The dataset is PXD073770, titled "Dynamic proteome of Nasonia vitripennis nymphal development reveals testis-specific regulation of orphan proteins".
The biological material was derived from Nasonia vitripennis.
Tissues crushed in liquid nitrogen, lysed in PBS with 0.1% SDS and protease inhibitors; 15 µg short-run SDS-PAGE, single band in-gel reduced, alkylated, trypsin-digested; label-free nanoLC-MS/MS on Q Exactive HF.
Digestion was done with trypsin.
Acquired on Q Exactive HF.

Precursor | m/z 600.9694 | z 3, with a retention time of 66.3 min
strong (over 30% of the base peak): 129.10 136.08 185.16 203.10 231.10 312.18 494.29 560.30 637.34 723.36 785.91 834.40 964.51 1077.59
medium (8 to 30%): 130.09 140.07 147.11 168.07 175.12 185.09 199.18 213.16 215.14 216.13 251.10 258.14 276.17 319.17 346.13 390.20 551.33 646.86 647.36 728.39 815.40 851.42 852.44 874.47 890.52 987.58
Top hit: TEDYSKLIQYGLNEK, probability 99%
Modified residues: none
Molecular formula: C80H125N19O28
Calculated mass: 1799.8941 Da
Precursor mass error: -4.3 ppm
Explained intensity: 63%
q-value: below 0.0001
Order taken from the database: T1-E2, S5-K6, G11-L12, N13-E14
Ion assignments: [(129.10, "y1-H2O"), (130.09, "y1-NH3"), (136.08, "Imm-Y"), (147.11, "y1"), (203.10, "a2"), (216.13, "internal-SK"), (231.10, "b2"), (251.10, "internal-YS"), (258.14, "y2-H2O"), (346.13, "b3"), (390.20, "y3"), (560.30, "y5"), (646.86, "y11²⁺"), (723.36, "y6"), (728.39, "y12²⁺"), (785.91, "y13²⁺"), (834.40, "y7-NH3"), (851.42, "y7"), (964.51, "y8"), (1077.59, "y9")]